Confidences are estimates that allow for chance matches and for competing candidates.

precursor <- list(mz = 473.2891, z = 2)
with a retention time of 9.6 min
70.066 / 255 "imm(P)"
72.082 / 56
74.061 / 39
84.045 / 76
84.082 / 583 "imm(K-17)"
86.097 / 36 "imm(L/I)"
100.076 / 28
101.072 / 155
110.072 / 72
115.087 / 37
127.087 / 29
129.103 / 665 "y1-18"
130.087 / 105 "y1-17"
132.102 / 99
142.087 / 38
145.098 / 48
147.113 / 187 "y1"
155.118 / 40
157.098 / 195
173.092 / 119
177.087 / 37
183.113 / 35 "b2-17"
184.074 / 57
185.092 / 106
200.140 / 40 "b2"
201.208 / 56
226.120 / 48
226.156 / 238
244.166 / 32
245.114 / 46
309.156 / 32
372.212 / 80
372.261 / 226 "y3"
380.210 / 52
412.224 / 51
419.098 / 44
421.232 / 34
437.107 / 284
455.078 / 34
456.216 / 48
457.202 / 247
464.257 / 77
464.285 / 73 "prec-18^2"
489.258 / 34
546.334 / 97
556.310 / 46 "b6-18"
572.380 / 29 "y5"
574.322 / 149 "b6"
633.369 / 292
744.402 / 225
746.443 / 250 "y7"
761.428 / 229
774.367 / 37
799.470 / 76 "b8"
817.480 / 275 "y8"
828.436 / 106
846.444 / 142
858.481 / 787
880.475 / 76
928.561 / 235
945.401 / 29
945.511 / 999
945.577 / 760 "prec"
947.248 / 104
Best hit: KASSSLPKK 0.99
Modifications: none | Monoisotopic mass: 944.5655 Da | Protein: Leydig cell tumor 10 kDa protein homolog (C19orf53, Q9UNZ5) | Residues: 68-76 | Species: Homo sapiens | Precursor neutral mass: 944.564 Da
Likely co-fragmented peptide: SPQSGRKSV [z=2] - 185.09 [b2] | 546.33 [y5] | 633.37 [y6] | 761.43 [y7] | 828.44 [b8] | 858.48 [y8]

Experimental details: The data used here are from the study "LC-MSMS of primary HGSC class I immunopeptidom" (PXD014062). The specimen is from Homo sapiens. Recorded for this sample: material: ovarian tumor tissue; clinical group: high-grade serous ovarian carcinoma; extract: MHC class I immunoprecipitated peptides (W6/32). A protease was not used on the sample before the peptides were measured. MS instrument: Q Exactive HF.